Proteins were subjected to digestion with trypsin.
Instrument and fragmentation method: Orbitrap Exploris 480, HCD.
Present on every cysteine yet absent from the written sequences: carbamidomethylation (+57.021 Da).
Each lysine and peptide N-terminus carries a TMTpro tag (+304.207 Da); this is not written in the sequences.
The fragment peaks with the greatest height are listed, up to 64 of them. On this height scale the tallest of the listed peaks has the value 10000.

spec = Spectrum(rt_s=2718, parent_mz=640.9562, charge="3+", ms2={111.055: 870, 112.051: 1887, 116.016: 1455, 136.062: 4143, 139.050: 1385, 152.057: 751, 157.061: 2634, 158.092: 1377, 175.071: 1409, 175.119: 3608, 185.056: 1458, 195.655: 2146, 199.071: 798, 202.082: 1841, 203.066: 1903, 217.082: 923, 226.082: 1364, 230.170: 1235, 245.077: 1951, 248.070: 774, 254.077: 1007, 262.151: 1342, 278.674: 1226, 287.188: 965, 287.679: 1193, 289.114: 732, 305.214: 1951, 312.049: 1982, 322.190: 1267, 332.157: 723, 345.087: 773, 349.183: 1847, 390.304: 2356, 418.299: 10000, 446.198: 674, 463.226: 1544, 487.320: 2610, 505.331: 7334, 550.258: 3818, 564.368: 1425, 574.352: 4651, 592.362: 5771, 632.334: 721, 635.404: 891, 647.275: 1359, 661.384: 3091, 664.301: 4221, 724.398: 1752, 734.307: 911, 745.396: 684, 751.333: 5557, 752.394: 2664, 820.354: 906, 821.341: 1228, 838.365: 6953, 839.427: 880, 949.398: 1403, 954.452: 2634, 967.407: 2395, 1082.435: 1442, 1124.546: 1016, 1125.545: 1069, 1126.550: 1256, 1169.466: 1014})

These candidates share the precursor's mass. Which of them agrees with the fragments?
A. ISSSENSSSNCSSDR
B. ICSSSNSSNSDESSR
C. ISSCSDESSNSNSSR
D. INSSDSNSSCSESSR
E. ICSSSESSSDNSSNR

C, that is, ISSCSDESSNSNSSR.

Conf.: 99%
Labelled peaks: 157.061 = int. SS-H2O, 158.092 = y1-NH3, 175.071 = int. SS, 175.119 = y1, 185.056 = int. SD-H2O, 199.071 = int. ES-H2O, 202.082 = int. SN, 203.066 = int. SD, 217.082 = int. ES, 245.077 = int. DE, 248.070 = int. SC, 262.151 = y2, 289.114 = int. SSN, 305.214 = cleaved tag, 332.157 = y3-NH3, 349.183 = y3, 390.304 = a1, 418.299 = b1, 446.198 = y4-NH3, 463.226 = y4, 487.320 = b2-H2O, 505.331 = b2, 550.258 = y5, 564.368 = a3, 574.352 = b3-H2O, 592.362 = b3, 647.275 = y6-NH3, 664.301 = y6, 724.398 = a4, 734.307 = y7-NH3, 751.333 = y7, 752.394 = b4, 820.354 = y8-H2O, 821.341 = y8-NH3, 838.365 = y8, 839.427 = b5, 949.398 = y9-H2O, 954.452 = b6, 967.407 = y9, 1082.435 = y10, 1169.466 = y11